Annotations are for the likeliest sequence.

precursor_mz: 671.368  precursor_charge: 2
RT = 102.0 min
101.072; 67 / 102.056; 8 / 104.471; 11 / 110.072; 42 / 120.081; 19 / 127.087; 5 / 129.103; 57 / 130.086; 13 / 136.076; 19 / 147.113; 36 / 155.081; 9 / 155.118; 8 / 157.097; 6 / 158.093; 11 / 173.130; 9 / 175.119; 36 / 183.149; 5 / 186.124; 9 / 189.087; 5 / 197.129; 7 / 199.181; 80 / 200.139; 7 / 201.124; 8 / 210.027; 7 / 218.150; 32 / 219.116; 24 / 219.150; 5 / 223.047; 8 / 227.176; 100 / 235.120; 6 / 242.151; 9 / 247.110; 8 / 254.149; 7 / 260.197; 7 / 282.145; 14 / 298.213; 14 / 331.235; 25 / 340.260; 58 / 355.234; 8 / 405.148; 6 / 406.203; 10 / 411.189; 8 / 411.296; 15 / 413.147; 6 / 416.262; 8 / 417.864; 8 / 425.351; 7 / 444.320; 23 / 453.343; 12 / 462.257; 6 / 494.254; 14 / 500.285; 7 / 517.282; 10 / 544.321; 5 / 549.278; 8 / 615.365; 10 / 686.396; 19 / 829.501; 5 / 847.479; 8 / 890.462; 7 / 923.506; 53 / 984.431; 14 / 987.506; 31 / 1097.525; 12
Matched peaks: 175.12 is y1 | 416.26 is y3 | 544.32 is y4 | 615.37 is y5 | 686.40 is y6 | 987.51 is y9 | 494.25 is y9 2+ | 227.18 is b2 | 355.23 is b3 | 158.09 is y1-NH3 | 923.51 is y9-CH4SO | 462.26 is y9-CH4SO 2+ | 199.18 is a2 | 101.07 is imm(Q)
Sequence: ILQPGM[+15.9949]AAQLQR
ID confidence: 99%
Other contenders: none found
Modifications: oxidation on M6; Formula: C57H100N18O17S; Theoretical neutral mass: 1340.7235 Da; Cleavages seen: 7 of 11

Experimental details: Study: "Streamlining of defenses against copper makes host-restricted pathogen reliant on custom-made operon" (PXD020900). This sample is of Bordetella bronchiseptica origin. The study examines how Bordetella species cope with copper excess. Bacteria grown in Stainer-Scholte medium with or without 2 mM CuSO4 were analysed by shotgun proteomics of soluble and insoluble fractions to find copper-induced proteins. Sample details: material: cells; medium: Stainer-Scholte medium. Digestion was done with trypsin. Run on Q Exactive.